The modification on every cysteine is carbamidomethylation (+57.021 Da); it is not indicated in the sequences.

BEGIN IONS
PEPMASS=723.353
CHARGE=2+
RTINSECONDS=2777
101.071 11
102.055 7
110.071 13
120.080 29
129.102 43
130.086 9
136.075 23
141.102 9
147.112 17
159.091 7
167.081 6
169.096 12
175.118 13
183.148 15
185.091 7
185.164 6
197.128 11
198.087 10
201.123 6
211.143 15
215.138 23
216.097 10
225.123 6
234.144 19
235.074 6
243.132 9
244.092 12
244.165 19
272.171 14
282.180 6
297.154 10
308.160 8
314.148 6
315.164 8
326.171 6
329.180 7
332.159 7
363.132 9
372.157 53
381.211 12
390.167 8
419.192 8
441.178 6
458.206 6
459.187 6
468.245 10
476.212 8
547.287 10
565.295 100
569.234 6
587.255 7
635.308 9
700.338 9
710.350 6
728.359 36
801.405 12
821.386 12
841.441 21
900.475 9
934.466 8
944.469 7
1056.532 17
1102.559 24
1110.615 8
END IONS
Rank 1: ELM[Oxidation]SQLYPSFSK
Probability correct: 99%
Could also be: none in contention
Mods: oxidation on M3 | Chemical formula: C65H100N14O21S | Matched intensity: 65% | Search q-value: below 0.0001 | Protein: Photosystem I P700 chlorophyll a apoprotein A1 (psaA, A0T0L9) | Residues: 248-259 | Observed mass: 1444.691 Da | Order not fixed by the main ion series: E1-L2, S4-Q5
Annotated peaks: 101.071 [immonium Q], 102.055 [a1], 120.080 [immonium F], 129.102 [y1-H2O], 130.086 [y1-NH3], 136.075 [immonium Y], 147.112 [y1], 167.081 [int PS-H2O], 185.091 [int PS], 198.087 [int SQ-H2O], 215.138 [a2], 216.097 [int SQ], 225.123 [b2-H2O], 234.144 [y2], 235.074 [int M[Oxidation]S], 243.132 [b2], 314.148 [int PSF-H2O], 326.171 [b3-CH4SO], 329.180 [int SQL], 332.159 [int PSF], 363.132 [int M[Oxidation]SQ], 372.157 [b3-H2O], 381.211 [y3], 390.167 [b3], 419.192 [int PSFS], 459.187 [b4-H2O], 468.245 [y4], 476.212 [int LM[Oxidation]SQ], 547.287 [y5-H2O], 565.295 [y5], 710.350 [y6-H2O], 728.359 [y6], 841.441 [y7], 1056.532 [y9]

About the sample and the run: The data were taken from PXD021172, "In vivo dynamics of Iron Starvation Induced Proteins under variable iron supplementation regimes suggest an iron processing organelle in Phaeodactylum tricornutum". Sample source (organism): Phaeodactylum tricornutum. Experimental condition: material: cells. Cleaved with trypsin. Note that the instrument was Q Exactive Plus.